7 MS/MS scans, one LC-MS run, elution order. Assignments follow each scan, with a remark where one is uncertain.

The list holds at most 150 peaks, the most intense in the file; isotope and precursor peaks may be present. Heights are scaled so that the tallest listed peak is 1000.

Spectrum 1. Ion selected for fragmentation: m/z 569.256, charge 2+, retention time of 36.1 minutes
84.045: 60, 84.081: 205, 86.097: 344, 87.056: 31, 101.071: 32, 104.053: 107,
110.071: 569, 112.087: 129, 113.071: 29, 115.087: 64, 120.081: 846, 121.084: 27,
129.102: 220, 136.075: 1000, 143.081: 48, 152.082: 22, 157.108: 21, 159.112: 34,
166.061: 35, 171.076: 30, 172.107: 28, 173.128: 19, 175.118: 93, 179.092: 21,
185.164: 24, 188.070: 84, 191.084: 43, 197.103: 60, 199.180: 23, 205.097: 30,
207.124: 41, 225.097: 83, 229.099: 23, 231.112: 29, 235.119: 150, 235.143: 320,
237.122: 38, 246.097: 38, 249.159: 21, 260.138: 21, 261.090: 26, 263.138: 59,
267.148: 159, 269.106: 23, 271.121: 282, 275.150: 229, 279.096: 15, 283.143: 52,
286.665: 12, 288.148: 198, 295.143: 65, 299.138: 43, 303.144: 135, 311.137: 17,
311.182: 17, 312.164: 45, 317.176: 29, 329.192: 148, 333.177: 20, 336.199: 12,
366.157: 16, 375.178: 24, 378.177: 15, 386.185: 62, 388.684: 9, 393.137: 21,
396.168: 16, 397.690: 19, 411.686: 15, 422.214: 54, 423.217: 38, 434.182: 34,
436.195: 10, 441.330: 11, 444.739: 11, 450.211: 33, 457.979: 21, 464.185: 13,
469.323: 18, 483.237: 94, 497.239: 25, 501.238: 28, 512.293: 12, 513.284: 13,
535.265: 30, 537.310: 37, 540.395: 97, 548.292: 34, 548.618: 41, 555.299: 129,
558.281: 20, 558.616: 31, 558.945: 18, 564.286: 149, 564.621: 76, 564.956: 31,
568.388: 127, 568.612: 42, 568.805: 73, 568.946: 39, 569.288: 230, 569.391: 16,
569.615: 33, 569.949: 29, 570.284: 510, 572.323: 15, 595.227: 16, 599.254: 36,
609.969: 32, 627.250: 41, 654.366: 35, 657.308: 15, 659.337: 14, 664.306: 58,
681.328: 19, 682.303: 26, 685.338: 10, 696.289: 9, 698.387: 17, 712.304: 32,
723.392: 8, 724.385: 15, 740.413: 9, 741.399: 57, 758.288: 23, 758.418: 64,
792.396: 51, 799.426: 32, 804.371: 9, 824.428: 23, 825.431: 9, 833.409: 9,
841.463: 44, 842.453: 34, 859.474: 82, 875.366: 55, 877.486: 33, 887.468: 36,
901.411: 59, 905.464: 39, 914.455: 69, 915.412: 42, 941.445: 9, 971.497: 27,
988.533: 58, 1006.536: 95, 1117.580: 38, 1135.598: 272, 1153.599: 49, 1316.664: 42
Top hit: VYYDNPHMV
Assignment confidence: tentative, 40%
Could also be: another sequence or form - tentative, 60%
Fragment matches: 386.185 y3+, 483.237 y4+, 712.304 y6+, 875.366 y7+, 263.138 b2+, 436.195 b7-H2O++, 235.143 a2+, 366.157 internal-PHM, 393.137 internal-YDN, 464.185 internal-DNPH, 87.056 Imm-N, 104.053 Imm-M, 110.071 Imm-H, 136.075 Imm-Y

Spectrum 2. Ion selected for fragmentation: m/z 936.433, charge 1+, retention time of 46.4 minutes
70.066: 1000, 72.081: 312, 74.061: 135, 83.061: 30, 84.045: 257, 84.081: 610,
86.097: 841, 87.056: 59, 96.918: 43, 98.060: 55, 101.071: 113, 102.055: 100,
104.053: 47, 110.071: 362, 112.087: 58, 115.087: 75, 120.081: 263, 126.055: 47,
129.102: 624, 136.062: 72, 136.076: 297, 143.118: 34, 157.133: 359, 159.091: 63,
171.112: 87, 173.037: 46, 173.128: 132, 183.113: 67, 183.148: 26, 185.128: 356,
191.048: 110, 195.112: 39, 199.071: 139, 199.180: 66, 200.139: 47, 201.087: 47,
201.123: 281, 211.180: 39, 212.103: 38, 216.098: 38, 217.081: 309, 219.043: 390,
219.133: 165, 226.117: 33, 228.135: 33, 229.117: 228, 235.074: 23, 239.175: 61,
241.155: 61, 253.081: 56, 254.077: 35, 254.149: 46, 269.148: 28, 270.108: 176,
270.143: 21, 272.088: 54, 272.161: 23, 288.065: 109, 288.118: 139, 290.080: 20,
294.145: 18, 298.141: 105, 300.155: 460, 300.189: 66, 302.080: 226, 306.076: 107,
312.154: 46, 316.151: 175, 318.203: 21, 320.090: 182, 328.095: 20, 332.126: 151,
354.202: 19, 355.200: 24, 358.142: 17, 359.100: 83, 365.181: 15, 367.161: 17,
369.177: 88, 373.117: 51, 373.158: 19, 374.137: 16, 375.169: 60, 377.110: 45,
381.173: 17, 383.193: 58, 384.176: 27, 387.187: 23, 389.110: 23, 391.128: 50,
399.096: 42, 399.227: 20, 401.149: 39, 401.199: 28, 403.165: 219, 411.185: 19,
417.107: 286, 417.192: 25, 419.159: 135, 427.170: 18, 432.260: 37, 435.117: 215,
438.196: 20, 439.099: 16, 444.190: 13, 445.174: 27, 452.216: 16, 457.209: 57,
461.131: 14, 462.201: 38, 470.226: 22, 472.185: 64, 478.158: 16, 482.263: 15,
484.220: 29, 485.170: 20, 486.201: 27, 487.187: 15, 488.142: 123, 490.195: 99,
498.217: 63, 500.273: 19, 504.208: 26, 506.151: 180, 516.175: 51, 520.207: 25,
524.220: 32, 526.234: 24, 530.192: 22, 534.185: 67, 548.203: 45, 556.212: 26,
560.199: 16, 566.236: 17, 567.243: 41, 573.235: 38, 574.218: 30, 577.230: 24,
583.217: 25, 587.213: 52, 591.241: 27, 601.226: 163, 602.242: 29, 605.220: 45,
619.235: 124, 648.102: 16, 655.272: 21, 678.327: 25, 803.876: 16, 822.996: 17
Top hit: ALDCSEVTV
Assignment confidence: fairly confident, 95%
Chemical formula: C38H65N9O16S
Monoisotopic mass: 935.4270 Da
Intensity explained: 38%
Bond coverage: 6 of 8
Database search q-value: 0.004
Protein match: Nicotinate phosphoribosyltransferase (NAPRT, Q6XQN6)
Species: Homo sapiens
Order not shown by the fragments: A1-L2, T8-V9
Fragment matches: 219.133 y2+, 318.203 y3+, 185.128 b2+, 300.155 b3+, 403.165 b4+, 490.195 b5+, 619.235 b6+, 201.123 y2-H2O+, 300.189 y3-H2O+, 472.185 b5-H2O+, 601.226 b6-H2O+, 157.133 a2+, 272.161 a3+, 375.169 a4+, 462.201 a5+, 591.241 a6+, 288.065 internal-DCS-H2O, 298.141 internal-SEV-H2O, 302.080 internal-CSE-H2O, 306.076 internal-DCS, 316.151 internal-SEV, 320.090 internal-CSE, 332.126 internal-LDC, 419.159 internal-LDCS, 435.117 internal-DCSE, 72.081 Imm-V, 74.061 Imm-T, 84.045 Imm-E-H2O, 86.097 Imm-L/I, 102.055 Imm-E

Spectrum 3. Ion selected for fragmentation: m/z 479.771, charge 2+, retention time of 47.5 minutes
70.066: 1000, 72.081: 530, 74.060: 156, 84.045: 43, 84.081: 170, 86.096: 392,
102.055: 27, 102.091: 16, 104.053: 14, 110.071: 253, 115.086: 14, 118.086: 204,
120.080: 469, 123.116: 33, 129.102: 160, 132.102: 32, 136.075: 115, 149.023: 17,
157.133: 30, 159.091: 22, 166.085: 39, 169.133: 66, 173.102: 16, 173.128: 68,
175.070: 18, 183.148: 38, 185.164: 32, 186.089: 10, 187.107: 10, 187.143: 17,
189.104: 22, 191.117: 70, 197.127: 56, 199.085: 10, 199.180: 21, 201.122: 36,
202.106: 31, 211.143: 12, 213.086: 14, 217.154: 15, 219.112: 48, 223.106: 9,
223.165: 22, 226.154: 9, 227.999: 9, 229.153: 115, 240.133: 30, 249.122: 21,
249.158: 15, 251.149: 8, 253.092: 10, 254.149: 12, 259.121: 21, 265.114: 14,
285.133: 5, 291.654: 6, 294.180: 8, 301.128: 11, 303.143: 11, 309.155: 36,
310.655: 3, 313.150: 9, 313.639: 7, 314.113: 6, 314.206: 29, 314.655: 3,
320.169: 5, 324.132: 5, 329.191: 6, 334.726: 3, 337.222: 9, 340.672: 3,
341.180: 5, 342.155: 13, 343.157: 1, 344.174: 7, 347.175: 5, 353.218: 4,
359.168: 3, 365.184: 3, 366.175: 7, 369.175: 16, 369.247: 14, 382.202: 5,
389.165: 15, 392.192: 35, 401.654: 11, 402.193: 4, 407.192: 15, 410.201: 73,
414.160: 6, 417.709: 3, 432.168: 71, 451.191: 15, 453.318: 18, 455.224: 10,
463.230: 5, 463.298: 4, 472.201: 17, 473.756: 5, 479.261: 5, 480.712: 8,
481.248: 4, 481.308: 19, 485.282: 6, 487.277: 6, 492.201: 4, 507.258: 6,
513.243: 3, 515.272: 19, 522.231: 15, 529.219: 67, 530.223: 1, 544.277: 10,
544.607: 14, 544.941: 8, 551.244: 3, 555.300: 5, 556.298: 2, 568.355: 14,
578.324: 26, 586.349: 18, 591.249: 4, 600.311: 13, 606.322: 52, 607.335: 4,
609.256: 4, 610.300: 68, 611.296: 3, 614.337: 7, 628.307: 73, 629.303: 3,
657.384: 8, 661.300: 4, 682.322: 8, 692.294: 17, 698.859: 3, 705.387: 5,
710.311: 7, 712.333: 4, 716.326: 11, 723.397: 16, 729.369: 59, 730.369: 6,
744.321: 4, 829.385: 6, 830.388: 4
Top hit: no peptide assigned

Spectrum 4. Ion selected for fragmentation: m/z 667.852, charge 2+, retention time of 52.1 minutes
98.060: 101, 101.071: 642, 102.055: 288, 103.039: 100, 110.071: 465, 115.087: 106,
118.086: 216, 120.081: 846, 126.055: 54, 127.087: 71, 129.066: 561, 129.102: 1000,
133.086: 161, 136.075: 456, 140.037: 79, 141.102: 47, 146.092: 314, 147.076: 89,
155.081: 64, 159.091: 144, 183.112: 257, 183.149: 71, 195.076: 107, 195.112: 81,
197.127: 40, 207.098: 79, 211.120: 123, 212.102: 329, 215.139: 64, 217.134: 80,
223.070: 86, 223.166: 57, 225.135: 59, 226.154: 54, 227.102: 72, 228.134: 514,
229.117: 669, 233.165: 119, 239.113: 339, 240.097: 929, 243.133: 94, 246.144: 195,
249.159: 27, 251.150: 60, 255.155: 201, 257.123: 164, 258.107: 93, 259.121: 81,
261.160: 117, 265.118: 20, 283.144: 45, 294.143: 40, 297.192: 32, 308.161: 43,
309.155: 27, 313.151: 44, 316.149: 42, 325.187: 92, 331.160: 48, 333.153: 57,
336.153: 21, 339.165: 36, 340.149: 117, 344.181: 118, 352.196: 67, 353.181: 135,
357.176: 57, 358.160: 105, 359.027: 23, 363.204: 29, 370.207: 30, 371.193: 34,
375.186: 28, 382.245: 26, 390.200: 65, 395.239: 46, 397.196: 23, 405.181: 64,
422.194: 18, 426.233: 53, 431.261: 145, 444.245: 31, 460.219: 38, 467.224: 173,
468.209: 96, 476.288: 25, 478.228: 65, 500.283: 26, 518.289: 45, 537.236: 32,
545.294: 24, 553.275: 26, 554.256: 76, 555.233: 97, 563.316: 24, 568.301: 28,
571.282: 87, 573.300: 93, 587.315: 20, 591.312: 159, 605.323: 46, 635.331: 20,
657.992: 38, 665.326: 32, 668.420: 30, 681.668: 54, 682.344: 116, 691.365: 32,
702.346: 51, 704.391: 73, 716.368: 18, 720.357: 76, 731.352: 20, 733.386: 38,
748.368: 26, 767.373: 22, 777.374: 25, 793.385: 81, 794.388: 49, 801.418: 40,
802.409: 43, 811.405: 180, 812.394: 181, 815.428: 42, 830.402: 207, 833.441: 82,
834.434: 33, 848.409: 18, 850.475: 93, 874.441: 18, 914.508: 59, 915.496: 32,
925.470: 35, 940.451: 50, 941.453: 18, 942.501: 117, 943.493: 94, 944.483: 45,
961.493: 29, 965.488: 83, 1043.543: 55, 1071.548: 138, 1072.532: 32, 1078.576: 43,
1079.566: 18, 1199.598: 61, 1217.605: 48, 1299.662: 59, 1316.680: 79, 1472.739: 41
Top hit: QQLDSKFLEQV
Assignment confidence: confident, 98%
Chemical formula: C59H95N15O20
Monoisotopic mass: 1333.6878 Da
Intensity explained: 42%
Bond coverage: 7 of 10
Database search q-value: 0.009
Protein match: Signal transducer and activator of transcription 1-alpha/beta (STAT1, P42224)
Species: Homo sapiens
Order not shown by the fragments: S5-K6, F7-L8
Fragment matches: 118.086 y1+, 246.144 y2+, 375.186 y3+, 635.331 y5+, 850.475 y7+, 965.488 y8+, 1078.576 y9+, 257.123 b2+, 370.207 b3+, 1217.605 b10+, 228.134 y2-H2O+, 229.117 y2-NH3+, 357.176 y3-H2O+, 358.160 y3-NH3+, 833.441 y7-NH3+, 239.113 b2-H2O+, 240.097 b2-NH3+, 352.196 b3-H2O+, 353.181 b3-NH3+, 467.224 b4-H2O+, 468.209 b4-NH3+, 554.256 b5-H2O+, 555.233 b5-NH3+, 682.344 b6-H2O+, 830.402 b7-NH3+, 942.501 b8-H2O+, 1071.548 b9-H2O+, 1072.532 b9-NH3+, 1199.598 b10-H2O+, 101.071 a1+, 313.151 internal-DSK-H2O, 316.149 internal-LDS, 331.160 internal-DSK, 363.204 internal-SKF, 371.193 internal-LEQ, 390.200 internal-FLE, 444.245 internal-LDSK, 476.288 internal-SKFL, 478.228 internal-DSKF, 102.055 Imm-E, 120.081 Imm-F

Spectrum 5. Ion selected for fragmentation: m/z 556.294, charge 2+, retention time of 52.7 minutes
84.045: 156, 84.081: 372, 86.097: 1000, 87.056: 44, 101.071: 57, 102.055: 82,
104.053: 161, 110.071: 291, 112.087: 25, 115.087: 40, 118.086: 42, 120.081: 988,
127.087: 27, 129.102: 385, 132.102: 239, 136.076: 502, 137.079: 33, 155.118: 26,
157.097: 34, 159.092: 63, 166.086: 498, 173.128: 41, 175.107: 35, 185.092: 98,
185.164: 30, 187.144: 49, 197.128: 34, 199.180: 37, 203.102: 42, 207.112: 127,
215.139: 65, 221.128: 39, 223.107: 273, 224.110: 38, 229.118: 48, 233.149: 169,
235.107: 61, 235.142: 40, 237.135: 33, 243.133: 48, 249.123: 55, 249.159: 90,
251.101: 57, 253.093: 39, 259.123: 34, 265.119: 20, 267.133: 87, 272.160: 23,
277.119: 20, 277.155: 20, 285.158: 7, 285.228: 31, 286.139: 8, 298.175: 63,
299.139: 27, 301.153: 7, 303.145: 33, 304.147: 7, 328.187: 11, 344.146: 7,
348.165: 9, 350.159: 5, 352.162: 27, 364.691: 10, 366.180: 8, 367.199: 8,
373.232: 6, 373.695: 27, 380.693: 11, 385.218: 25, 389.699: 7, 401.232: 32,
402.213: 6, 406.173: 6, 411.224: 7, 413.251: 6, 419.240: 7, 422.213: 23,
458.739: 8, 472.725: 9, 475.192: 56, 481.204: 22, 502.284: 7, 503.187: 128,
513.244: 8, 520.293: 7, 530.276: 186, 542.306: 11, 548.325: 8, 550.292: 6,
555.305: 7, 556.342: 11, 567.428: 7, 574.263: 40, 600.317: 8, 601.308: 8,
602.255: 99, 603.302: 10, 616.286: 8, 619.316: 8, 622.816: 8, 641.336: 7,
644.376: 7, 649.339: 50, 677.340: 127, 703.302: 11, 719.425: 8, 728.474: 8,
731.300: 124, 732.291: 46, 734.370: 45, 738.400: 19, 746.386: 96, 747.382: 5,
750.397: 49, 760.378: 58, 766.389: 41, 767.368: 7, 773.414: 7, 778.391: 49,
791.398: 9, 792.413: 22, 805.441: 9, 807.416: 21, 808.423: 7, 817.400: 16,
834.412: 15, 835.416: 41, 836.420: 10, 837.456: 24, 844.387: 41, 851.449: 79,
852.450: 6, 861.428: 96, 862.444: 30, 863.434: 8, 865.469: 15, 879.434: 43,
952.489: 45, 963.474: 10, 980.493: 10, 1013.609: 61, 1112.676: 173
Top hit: RIMEFTTTL
Assignment confidence: fairly confident, 90%
Chemical formula: C49H82N12O15S
Monoisotopic mass: 1110.5743 Da
Intensity explained: 39%
Bond coverage: 6 of 8
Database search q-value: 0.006
Protein match: DNA-dependent protein kinase catalytic subunit (PRKDC, P78527)
Species: Homo sapiens
Order not shown by the fragments: R1-M3
Fragment matches: 132.102 y1+, 233.149 y2+, 401.232 b3+, 530.276 b4+, 677.340 b5+, 778.391 b6+, 389.699 b6++, 879.434 b7+, 980.493 b8+, 215.139 y2-H2O+, 513.244 b4-NH3+, 760.378 b6-H2O+, 380.693 b6-H2O++, 861.428 b7-H2O+, 373.232 a3+, 502.284 a4+, 750.397 a6+, 851.449 a7+, 952.489 a8+, 84.045 Imm-E-H2O, 86.097 Imm-L/I, 102.055 Imm-E, 104.053 Imm-M, 112.087 Imm-R-NH3, 120.081 Imm-F, 852.450 a7+ isotope

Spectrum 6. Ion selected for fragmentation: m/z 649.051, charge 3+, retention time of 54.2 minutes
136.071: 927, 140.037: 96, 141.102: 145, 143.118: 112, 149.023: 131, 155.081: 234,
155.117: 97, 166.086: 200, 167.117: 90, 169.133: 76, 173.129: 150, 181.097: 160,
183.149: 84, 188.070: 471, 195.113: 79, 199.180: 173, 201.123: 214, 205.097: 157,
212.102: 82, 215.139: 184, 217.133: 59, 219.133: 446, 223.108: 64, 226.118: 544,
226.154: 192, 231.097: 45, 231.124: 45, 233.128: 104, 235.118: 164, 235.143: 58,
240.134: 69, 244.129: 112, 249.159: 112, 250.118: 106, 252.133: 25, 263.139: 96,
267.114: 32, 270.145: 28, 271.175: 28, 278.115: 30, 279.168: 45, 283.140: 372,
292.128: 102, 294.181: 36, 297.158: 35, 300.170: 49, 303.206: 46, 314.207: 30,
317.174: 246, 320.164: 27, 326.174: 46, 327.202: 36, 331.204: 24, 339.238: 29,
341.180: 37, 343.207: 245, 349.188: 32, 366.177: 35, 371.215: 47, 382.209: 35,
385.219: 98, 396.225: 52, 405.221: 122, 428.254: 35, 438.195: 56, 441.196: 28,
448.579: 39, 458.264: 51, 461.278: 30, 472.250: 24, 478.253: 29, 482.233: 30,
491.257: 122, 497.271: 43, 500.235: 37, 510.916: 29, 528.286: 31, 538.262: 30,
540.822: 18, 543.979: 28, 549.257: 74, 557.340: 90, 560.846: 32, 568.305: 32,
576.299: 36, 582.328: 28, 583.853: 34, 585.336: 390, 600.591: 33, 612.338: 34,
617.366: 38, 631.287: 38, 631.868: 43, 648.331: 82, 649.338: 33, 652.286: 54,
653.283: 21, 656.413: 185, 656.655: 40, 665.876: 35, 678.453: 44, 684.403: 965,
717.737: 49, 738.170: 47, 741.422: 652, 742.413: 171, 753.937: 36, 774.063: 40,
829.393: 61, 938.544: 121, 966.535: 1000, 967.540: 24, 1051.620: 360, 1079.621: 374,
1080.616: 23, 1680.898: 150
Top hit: unidentified

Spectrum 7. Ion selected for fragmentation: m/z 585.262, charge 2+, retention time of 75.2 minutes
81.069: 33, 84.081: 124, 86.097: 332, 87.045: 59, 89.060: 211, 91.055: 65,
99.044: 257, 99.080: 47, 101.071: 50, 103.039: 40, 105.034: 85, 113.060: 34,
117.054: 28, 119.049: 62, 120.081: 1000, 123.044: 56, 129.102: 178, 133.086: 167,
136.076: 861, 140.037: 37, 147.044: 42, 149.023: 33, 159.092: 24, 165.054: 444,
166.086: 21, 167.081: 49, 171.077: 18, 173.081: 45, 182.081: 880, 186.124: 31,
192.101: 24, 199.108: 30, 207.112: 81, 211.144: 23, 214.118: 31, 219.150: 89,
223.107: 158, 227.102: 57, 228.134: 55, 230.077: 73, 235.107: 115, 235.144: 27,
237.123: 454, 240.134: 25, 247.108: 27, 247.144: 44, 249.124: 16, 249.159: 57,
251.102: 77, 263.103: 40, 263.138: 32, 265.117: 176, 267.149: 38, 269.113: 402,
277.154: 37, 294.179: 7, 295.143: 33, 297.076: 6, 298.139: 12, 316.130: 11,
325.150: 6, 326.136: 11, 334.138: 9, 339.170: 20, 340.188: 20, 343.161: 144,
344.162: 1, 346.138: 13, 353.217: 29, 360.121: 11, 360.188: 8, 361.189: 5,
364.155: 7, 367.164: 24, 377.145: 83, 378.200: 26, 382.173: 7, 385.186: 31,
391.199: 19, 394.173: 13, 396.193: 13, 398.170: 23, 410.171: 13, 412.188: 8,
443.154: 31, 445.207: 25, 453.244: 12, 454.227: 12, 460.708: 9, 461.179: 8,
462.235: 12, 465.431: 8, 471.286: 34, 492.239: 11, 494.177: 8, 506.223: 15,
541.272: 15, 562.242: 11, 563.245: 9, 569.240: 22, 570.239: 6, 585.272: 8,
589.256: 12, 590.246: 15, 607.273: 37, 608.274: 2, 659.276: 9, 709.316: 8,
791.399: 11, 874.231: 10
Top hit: TYLNDFFSY
Assignment confidence: fairly confident, 95%
Chemical formula: C57H72N10O17
Monoisotopic mass: 1168.5077 Da
Intensity explained: 61%
Bond coverage: 6 of 8
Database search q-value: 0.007
Protein match: Muskelin (MKLN1, Q9UL63)
Species: Homo sapiens
Order not shown by the fragments: T1-Y2
Fragment matches: 182.081 y1+, 269.113 y2+, 265.117 b2+, 378.200 b3+, 492.239 b4+, 607.273 b5+, 251.102 y2-H2O+, 398.170 y3-H2O+, 247.108 b2-H2O+, 360.188 b3-H2O+, 589.256 b5-H2O+, 590.246 b5-NH3+, 237.123 a2+, 207.112 internal-FS-CO, 228.134 internal-LN, 230.077 internal-ND, 235.107 internal-FS, 249.159 internal-YL-CO, 263.103 internal-DF, 267.149 internal-FF-CO, 277.154 internal-YL, 295.143 internal-FF, 343.161 internal-LND, 377.145 internal-NDF, 382.173 internal-FFS, 391.199 internal-YLN, 410.171 internal-DFF, 506.223 internal-YLND, 86.097 Imm-L/I, 120.081 Imm-F, 136.076 Imm-Y, 344.162 internal-LND isotope, 608.274 b5+ isotope

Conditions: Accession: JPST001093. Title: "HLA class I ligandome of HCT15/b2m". Sample from Homo sapiens. Immunopeptidomics study profiling the HLA class I ligandome (peptides presented by HLA class I) of the colorectal cancer cell line HCT15 carrying beta-2-microglobulin (HCT15/b2m). HLA class I complexes were immunoprecipitated with the W6/32 antibody and the eluted peptides analysed by LC-MS/MS; a single run is deposited. No enzymatic digestion preceded the measurement of these peptides. MS used: Q Exactive.